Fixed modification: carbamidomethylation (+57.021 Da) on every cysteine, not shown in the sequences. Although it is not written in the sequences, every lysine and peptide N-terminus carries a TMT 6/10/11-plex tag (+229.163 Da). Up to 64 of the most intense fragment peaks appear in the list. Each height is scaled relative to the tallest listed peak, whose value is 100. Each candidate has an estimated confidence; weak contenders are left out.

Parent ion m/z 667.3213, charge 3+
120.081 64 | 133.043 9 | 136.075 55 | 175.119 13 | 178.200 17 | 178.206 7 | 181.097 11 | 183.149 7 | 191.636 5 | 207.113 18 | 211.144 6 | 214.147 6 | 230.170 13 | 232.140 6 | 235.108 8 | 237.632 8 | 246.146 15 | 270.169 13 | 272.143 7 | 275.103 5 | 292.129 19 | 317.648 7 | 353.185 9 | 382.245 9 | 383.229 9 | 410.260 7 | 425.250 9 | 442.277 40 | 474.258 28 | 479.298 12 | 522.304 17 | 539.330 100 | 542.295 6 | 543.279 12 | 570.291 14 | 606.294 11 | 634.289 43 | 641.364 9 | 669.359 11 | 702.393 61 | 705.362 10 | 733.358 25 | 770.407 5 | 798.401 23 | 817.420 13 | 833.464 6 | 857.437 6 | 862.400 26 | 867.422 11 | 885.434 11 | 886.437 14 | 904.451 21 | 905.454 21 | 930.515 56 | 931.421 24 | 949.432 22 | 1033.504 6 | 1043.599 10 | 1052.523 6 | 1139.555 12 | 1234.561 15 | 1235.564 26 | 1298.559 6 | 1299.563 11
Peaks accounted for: 539.33 y5, 120.08 imm F, 702.39 y6, 136.08 imm Y, 634.29 b3, 442.28 y4, 474.26 b2, 862.40 b5, 733.36 b4, 931.42 b6-18, 798.40 b5-64, 949.43 b6, 905.45 y8 iso1, 904.45 y8, 207.11 SF-28 internal, 522.30 y5-17, 1234.56 b9-64, 886.44 y8-18, 570.29 b3-64, 817.42 y7, 270.17 y5^2+, 230.17 whole tag, 175.12 y1, 885.43 b6-64, 669.36 b4-64, 606.29 a3, 705.36 a4, 133.04 imm C(cam), 425.25 y4-17, 235.11 SF internal, 410.26 b2-64, 183.15 PL-28 internal, 1298.56 b9, 1033.50 y9-18, 211.14 PL internal, 232.14 y2
Hits: {"PM[+15.9949]CVESFSDYPPLGR": 0.95}
Bond coverage: 12 of 14
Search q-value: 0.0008
Protein match: Elongation factor 1-alpha 1 (Eef1a1, P10126)
Protein positions: 409-423
Order not fixed by the main ion series: P1-M2, P12-L13

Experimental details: Source species: Mus musculus. Conditions of this sample: run type: fraction series; material: liver; genotype: Hlcs floxed; time: 24 h fasted; tmt mix: eGFP-injected control and iCre-injected Hlcs liver knockout; fraction: 14. The protease here was trypsin. Instrument: Orbitrap Fusion Lumos, HCD.